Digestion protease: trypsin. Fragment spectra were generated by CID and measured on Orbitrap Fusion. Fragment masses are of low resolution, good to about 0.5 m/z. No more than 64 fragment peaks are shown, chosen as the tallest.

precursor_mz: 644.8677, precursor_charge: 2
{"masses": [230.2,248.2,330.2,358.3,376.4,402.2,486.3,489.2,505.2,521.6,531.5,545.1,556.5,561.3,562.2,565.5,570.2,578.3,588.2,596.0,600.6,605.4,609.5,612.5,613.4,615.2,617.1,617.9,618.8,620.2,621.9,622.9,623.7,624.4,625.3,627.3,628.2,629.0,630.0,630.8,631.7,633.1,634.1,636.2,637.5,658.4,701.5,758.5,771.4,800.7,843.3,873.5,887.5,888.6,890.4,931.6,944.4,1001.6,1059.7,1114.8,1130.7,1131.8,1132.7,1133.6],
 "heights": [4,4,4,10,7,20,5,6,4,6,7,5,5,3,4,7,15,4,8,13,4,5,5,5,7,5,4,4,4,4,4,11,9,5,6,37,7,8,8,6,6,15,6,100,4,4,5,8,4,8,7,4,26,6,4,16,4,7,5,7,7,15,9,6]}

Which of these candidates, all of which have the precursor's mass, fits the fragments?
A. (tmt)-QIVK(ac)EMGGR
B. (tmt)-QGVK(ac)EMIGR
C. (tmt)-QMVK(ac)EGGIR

Option C. Ion matches (b and y): 4 for A, 5 for B and 13 for C.

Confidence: confident
Matched peaks: 330.2 -> a1, 358.3 -> b1, 402.2 -> y4, 489.2 -> b2, 531.5 -> y5, 570.2 -> b3-H2O, 588.2 -> b3, 636.2 -> parent-H2O²⁺, 701.5 -> y6, 758.5 -> b4, 800.7 -> y7, 887.5 -> b5, 888.6 -> b5 13C, 931.6 -> y8, 1001.6 -> b7, 1114.8 -> b8